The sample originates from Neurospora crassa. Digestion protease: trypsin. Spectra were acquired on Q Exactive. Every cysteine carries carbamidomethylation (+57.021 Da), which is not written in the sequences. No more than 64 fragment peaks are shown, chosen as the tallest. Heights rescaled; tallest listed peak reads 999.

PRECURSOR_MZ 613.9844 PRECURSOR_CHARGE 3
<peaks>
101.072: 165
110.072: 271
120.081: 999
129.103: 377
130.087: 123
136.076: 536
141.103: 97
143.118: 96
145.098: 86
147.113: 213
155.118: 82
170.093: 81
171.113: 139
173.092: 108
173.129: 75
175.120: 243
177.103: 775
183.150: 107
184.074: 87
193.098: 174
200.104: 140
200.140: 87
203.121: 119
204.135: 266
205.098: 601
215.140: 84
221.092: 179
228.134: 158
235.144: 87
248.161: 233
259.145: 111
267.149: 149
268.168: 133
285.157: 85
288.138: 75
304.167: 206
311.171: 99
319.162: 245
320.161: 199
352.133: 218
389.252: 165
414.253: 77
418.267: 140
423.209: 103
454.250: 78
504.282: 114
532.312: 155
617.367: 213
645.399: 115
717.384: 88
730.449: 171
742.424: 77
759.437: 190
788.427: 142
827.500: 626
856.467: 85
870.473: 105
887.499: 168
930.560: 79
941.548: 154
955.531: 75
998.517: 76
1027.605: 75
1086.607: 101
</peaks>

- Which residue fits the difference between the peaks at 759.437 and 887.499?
  Here the gap is 128.062, a match for glutamine (Q) with its residue mass of 128.059.

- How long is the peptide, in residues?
  17 residues long.

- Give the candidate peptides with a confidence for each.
  1) GFVMGYVAQQNLNGITK	near certain

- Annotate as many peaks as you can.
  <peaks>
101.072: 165 [immonium Q]
110.072: 271 [n/a]
120.081: 999 [immonium F]
129.103: 377 [y1-H2O+]
130.087: 123 [y1-NH3+]
136.076: 536 [immonium Y]
141.103: 97 [n/a]
143.118: 96 [internal VA-CO]
145.098: 86 [n/a]
147.113: 213 [y1+]
155.118: 82 [n/a]
170.093: 81 [n/a]
171.113: 139 [internal VA]
173.092: 108 [n/a]
173.129: 75 [n/a]
175.120: 243 [n/a]
177.103: 775 [a2+]
183.150: 107 [n/a]
184.074: 87 [n/a]
193.098: 174 [internal GY-CO]
200.104: 140 [internal AQ]
200.140: 87 [internal NL-CO]
203.121: 119 [n/a]
204.135: 266 [n/a]
205.098: 601 [b2+]
215.140: 84 [internal IT]
221.092: 179 [internal GY]
228.134: 158 [internal NL]
235.144: 87 [n/a]
248.161: 233 [y2+]
259.145: 111 [n/a]
267.149: 149 [n/a]
268.168: 133 [n/a]
285.157: 85 [internal LNG]
288.138: 75 [internal VMG]
304.167: 206 [b3+]
311.171: 99 [n/a]
319.162: 245 [n/a]
320.161: 199 [internal GYV]
352.133: 218 [internal MGY]
389.252: 165 [n/a]
414.253: 77 [n/a]
418.267: 140 [y4+]
423.209: 103 [n/a]
454.250: 78 [n/a]
504.282: 114 [n/a]
532.312: 155 [y5+]
617.367: 213 [n/a]
645.399: 115 [y6+]
717.384: 88 [n/a]
730.449: 171 [n/a]
742.424: 77 [n/a]
759.437: 190 [y7+]
788.427: 142 [n/a]
827.500: 626 [n/a]
856.467: 85 [n/a]
870.473: 105 [y8-NH3+]
887.499: 168 [y8+]
930.560: 79 [n/a]
941.548: 154 [n/a]
955.531: 75 [n/a]
998.517: 76 [y9-NH3+]
1027.605: 75 [n/a]
1086.607: 101 [y10+]
</peaks>

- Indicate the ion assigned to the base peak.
  m/z 120.081 is due to immonium F, that is, the immonium ion of phenylalanine.